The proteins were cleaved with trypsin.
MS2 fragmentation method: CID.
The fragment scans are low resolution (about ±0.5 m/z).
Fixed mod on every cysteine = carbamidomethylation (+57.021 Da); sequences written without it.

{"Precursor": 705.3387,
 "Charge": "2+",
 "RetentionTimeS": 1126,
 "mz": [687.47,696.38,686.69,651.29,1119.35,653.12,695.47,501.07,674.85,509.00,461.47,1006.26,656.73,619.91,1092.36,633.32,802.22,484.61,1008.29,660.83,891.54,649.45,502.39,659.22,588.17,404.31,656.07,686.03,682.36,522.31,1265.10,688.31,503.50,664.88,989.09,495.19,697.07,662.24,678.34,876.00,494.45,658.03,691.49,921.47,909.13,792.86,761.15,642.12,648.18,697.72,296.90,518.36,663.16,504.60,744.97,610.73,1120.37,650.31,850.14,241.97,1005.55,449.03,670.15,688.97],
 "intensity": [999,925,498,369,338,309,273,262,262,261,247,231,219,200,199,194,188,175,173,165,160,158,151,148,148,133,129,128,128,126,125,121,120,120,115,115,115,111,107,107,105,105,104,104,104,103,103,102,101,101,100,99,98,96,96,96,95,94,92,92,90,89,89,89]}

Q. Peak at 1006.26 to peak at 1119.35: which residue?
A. Delta = 113.09; match: leucine or isoleucine (L/I) (residue mass 113.08).

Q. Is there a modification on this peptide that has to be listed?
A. The answer is no.

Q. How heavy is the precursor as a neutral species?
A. 1408.663 Da [(m/z − 1.00728) × 2].

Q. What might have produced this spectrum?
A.
1) SRQEMESTGIGSK | almost certain

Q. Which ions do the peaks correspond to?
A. {"501.07": "b4", "761.15": "b6", "1006.26": "b9", "1119.35": "b10", "696.38": "precursor-H2O++", "1120.37": "b10 isotope"}

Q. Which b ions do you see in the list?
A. b4, b6, b9 and b10.

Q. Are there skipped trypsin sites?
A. Cleavage was missed after R2, for a total of 1.

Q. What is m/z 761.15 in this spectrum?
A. That peak, m/z 761.15, is b6: the first 6 residues (SRQEME), charge 1+.